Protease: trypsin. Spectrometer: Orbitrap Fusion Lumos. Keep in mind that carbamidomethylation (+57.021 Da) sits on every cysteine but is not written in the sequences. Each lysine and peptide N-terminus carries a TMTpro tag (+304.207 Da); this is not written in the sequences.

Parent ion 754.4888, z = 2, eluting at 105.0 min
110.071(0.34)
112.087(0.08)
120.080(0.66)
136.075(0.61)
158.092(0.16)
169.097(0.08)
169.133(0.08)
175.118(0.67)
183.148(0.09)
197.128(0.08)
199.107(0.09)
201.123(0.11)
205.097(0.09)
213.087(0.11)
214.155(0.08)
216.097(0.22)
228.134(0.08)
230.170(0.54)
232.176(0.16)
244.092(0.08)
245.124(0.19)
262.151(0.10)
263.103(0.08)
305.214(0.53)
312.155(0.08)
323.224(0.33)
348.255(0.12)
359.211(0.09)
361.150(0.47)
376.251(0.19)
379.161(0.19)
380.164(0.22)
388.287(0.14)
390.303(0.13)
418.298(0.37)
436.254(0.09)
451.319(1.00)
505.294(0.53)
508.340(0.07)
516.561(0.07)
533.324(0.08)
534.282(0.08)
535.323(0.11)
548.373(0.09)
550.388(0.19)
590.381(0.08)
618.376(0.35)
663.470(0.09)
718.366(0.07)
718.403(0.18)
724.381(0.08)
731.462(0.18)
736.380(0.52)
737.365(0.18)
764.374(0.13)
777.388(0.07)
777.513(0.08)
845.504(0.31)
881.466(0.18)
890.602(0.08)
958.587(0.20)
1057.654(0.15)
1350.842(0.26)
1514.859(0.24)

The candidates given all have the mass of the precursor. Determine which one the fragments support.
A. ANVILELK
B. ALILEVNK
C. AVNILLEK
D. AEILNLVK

AEILNLVK, choice D. b and y ions with a match: 3 for A, 3 for B, 3 for C and 12 for D.

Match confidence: 0.99
Fragment annotation: 305.214 = whole tag; 348.255 = a1; 376.251 = b1; 451.319 = y1; 505.294 = b2; 550.388 = y2; 590.381 = a3; 618.376 = b3; 663.470 = y3; 731.462 = b4; 777.513 = y4; 845.504 = b5; 890.602 = y5; 958.587 = b6; 1057.654 = b7